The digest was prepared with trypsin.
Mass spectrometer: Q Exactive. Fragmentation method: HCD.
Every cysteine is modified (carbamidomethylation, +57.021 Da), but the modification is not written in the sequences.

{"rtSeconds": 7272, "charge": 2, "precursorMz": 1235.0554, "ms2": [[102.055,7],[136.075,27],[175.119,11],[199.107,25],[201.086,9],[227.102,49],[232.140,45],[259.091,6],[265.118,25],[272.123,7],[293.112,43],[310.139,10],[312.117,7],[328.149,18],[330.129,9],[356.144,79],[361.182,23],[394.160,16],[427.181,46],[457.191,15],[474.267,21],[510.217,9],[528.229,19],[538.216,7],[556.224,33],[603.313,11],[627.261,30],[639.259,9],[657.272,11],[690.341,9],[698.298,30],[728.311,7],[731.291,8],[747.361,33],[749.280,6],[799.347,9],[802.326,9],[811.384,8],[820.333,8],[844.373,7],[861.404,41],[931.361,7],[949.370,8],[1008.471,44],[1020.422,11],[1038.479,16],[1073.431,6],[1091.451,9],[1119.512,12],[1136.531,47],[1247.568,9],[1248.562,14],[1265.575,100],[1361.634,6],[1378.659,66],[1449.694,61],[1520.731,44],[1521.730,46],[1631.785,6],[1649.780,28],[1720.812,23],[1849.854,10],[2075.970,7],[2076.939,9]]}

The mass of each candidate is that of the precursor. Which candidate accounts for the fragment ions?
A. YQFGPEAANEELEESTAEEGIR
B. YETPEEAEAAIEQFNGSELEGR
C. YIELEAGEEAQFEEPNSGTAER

Choice B, YETPEEAEAAIEQFNGSELEGR.

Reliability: 99%
Peak assignments: 102.06: immonium E, 136.08: immonium Y, 175.12: y1, 199.11: TP internal, 201.09: EA internal, 227.10: PE internal, 232.14: y2, 259.09: EE internal, 265.12: a2, 272.12: AEA internal, 293.11: b2, 310.14: ETP-H2O internal, 312.12: EEA-H2O internal, 328.15: ETP internal, 330.13: EEA internal, 356.14: PEE internal, 361.18: y3, 394.16: b3, 427.18: PEEA internal, 457.19: ETPE internal, 474.27: y4, 556.22: PEEAE internal, 603.31: y5, 627.26: PEEAEA internal, 690.34: y6, 731.29: b6-H2O, 747.36: y7, 802.33: b7-H2O, 820.33: b7, 844.37: y8-NH3, 861.40: y8, 931.36: b8-H2O, 949.37: b8, 1008.47: y9, 1020.42: b9, 1038.48: y19^2, 1073.43: b10-H2O, 1091.45: b10, 1119.51: y10-NH3, 1136.53: y10, 1247.57: y11-H2O, 1248.56: y11-H2O iso1, 1265.58: y11, 1361.63: y12-NH3, 1378.66: y12, 1449.69: y13, 1520.73: y14, 1521.73: y14 iso1, 1649.78: y15, 1720.81: y16, 1849.85: y17